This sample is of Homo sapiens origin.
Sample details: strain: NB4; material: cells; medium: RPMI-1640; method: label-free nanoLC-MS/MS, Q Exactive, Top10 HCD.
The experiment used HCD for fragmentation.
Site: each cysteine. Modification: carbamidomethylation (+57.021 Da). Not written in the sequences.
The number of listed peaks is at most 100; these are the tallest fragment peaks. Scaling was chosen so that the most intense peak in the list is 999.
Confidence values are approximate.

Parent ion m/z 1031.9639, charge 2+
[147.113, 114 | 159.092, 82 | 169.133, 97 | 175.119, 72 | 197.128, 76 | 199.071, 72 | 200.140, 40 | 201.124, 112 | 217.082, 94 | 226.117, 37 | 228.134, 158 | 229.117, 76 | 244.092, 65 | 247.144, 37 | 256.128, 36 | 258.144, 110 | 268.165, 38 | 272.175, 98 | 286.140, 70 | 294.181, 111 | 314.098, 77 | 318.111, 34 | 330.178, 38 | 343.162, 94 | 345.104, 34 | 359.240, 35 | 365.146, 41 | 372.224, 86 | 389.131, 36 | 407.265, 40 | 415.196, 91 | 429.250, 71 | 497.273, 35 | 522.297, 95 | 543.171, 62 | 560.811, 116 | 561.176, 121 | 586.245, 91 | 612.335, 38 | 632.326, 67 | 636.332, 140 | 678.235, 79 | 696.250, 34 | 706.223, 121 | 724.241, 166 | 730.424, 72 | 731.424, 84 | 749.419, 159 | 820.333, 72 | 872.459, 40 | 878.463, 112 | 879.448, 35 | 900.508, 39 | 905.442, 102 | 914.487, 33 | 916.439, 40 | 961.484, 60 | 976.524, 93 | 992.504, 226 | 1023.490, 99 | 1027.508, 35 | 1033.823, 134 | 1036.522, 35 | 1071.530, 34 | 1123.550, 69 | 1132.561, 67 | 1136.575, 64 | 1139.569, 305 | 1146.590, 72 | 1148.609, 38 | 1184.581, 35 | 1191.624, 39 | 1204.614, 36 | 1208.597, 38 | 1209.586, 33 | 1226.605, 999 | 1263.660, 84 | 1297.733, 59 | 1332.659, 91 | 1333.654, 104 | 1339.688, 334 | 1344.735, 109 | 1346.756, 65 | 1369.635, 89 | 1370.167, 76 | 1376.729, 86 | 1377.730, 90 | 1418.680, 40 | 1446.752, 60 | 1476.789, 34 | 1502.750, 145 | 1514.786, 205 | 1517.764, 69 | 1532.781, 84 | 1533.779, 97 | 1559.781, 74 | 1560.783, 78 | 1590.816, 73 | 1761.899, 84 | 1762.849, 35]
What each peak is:
y10	1226.605
y11	1339.688
y9	1139.569
y8	992.504
b7	724.241
y6	749.419
internal LN	228.134
y12	1502.750
y5	636.332
b6	561.176
y1	147.113
internal IS	201.124
y7	878.463
y2	294.181
y4	522.297
b2	217.082
internal LND	343.162
y13 isotope	1560.783
b3-18	314.098
internal DL	229.117
y13	1559.781
b2-18	199.071
internal NE	244.092
b6-18	543.171
y3	407.265
internal LN-28	200.140
y10-18	1208.597
b4	389.131
internal DGN(deam)G	345.104
a7	696.250
y10-17	1209.586
Peptide: DTDGN(deam)GYISFNELNDLFK, 99%
Modifications: deamidation on N5 | Chemical formula: C91H131N21O34 | Theoretical neutral mass: 2061.9167 Da | Precursor error: -1.7 ppm | Cleavages seen: 15 of 17 | Protein's organism: Homo sapiens | Order taken from the database: D1-T2, D3-G4